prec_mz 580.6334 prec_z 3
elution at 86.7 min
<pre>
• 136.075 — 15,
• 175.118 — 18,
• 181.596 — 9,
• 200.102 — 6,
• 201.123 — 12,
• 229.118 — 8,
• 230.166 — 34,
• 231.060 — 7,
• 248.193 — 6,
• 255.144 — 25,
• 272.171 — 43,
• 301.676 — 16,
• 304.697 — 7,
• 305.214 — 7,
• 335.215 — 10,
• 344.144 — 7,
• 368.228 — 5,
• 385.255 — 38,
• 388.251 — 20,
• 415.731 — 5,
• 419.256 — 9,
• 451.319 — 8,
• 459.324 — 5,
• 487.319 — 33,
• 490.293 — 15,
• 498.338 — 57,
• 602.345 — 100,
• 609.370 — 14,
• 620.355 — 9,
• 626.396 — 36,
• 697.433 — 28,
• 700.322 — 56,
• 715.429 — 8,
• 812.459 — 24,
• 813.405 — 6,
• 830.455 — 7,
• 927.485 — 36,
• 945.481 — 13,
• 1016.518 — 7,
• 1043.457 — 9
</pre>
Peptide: [TMTpro]-T[Phospho]VDIDDAQILPR (very strong, 99%)
PTMs: a TMTpro tag on the N-terminus and phosphorylation on T1; Chemical formula: C66[13C]7H124N17[15N]2O27P; Calculated mass: 1738.8827 Da; Precursor error: -2.5 ppm; Explained intensity: 79%; Backbone bonds with an ion: 9 of 11; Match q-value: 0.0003; Source protein: Ral GTPase-activating protein subunit alpha-1 (Ralgapa1, Q6GYP7); Taxon: Mus musculus; Residues whose order the peaks leave open: T1-D3
Peak identities: 602.345 [b3-H3PO4+], 498.338 [y4+], 700.322 [b3+], 272.171 [y2+], 385.255 [y3+], 927.485 [y8+], 626.396 [y5+], 487.319 [b2-H3PO4+], 697.433 [y6+], 255.144 [y2-NH3+], 812.459 [y7+], 175.118 [y1+], 609.370 [y5-NH3+], 945.481 [b6-H3PO4+], 201.123 [internal-DI-CO], 1043.457 [b6+], 715.429 [b4-H3PO4+], 229.118 [internal-DI], 305.214 [whole tag], 830.455 [b5-H3PO4+], 231.060 [internal-DD], 1016.518 [b7-H3PO4+], 344.144 [internal-DID], 813.405 [b4+], 200.102 [internal-AQ], 368.228 [y3-NH3+]

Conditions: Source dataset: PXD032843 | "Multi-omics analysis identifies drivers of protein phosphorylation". Taxon: Mus musculus. Sample conditions: strain: Collaborative Cross strains (mixed in multiplex); material: heart; treatment: fasted 6 hours; extract: Fe-NTA phosphopeptide enrichment; multiplexed samples: male and female mice of 58 Collaborative Cross strains plus pooled reference. The proteins were cleaved with trypsin. Fragmented using HCD.